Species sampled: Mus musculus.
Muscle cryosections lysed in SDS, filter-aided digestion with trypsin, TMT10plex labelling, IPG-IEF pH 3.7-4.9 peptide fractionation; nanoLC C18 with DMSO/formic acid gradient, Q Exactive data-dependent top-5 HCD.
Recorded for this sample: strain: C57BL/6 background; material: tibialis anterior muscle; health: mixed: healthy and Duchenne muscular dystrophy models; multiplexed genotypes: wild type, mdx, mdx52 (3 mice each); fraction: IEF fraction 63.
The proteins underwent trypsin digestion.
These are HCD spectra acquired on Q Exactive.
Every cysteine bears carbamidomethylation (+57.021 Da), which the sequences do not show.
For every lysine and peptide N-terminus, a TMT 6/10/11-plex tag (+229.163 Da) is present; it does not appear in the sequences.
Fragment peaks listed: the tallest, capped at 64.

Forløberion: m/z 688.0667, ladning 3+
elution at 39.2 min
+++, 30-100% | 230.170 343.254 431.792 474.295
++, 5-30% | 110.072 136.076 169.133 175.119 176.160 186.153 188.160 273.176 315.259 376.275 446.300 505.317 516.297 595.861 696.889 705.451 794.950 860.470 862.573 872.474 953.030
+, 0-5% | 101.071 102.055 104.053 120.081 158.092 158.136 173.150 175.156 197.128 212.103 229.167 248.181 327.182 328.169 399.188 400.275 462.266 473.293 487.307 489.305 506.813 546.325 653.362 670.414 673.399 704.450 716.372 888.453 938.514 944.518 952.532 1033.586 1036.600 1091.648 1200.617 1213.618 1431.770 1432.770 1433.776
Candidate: LMPVSDVNDKEK (99%)
Elemental formula: C82[13C]12H159N18[15N]3O27S | Explained intensity: 71% | Bonds covered: 9 of 11 | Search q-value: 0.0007 | Order not shown by the fragments: P3-V4, S5-D6
What each peak is: 102.055 Imm-E, 104.053 Imm-M, 169.133 internal PV-CO, 197.128 internal PV, 230.170 whole tag, 315.259 a1, 328.169 internal MPV, 343.254 b1, 376.275 y1, 399.188 internal PVSD, 431.792 y3²⁺, 446.300 a2, 473.293 internal DK, 474.295 b2, 487.307 y2-H2O, 489.305 y4²⁺, 505.317 y2, 546.325 y5²⁺, 595.861 y6²⁺, 670.414 b4, 696.889 y8²⁺, 716.372 internal NDKE, 794.950 y10²⁺, 860.470 y11²⁺, 862.573 y3, 872.474 b6, 1091.648 y5, 1200.617 b9